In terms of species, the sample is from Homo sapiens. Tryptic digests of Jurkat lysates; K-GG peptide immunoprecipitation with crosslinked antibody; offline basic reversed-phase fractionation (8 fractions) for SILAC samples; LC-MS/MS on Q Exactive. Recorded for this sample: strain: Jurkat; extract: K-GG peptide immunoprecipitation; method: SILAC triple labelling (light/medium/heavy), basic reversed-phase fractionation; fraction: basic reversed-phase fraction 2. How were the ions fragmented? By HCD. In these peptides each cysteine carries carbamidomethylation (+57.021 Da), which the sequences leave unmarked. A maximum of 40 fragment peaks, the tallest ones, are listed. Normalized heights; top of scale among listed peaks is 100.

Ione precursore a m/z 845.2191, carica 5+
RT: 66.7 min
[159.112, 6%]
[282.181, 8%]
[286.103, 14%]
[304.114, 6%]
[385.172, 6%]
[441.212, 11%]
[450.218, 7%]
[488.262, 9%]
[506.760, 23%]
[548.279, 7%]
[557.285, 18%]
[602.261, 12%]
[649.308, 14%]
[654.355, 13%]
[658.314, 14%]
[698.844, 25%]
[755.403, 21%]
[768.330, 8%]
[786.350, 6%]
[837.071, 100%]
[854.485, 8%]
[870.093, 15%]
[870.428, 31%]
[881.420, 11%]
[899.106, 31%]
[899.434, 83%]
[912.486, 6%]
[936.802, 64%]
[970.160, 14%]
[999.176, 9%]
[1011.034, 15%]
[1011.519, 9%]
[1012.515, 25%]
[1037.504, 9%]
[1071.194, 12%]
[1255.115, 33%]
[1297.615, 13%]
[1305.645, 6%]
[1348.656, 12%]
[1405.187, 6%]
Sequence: CPSVSAPSLITDSVISVPSWKSERPTAISEHWDQGQ(+0.98)RL, very low or CPSVSAPSLITDSVISVPSWKSERPTAISEHWDQ(+0.98)GQRL, very low
Peak annotations for the leading candidate: int. TDS-H2O (286.10), int. TDS (304.11), b6 (602.26), b8-H2O (768.33), b8 (786.35), y21^3 (837.07), y22^3 (870.09), y22^3 13C (870.43), b9-H2O (881.42), y23^3 (899.11), b9 (899.43), y24^3 (936.80), b10 (1012.52), y21^2 (1255.12), b13-H2O (1297.62)